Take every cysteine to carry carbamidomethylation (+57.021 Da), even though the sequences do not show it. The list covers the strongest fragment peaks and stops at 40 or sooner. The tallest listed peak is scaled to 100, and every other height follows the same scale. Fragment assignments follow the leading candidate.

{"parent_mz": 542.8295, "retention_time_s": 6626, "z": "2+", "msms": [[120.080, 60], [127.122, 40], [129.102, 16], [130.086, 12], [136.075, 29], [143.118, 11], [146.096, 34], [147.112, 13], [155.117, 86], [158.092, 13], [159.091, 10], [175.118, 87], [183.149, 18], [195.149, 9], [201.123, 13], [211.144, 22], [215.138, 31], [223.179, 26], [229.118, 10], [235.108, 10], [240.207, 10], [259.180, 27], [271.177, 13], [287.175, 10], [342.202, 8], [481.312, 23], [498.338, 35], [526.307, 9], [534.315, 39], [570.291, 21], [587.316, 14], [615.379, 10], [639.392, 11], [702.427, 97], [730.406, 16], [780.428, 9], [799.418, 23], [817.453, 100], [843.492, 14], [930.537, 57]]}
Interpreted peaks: [(120.080, "imm(F)"), (127.122, "a1"), (155.117, "b1"), (158.092, "y1-NH3"), (175.118, "y1"), (183.149, "internal PL-CO"), (201.123, "internal LD-CO"), (211.144, "internal PL"), (229.118, "internal LD"), (240.207, "a2"), (271.177, "y2-NH3"), (481.312, "y4-NH3"), (498.338, "y4"), (534.315, "precursor-NH3++"), (570.291, "b5-NH3"), (587.316, "b5"), (702.427, "y6"), (780.428, "b7-NH3"), (817.453, "y7"), (930.537, "y8")]
First choice: (+26.02)-KLDGFPLLR (90%)
Modified residues: an acetaldehyde adduct on the N-terminus | Calculated monoisotopic mass: 1083.6441 Da | Precursor error: +0.4 ppm | Intensity explained: 70% | Bonds covered: 5 of 8

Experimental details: Source species: Homo sapiens. The protein sample was treated with trypsin for digestion. The peptide ions were fragmented by HCD; the mass spectrometer was Q Exactive HF.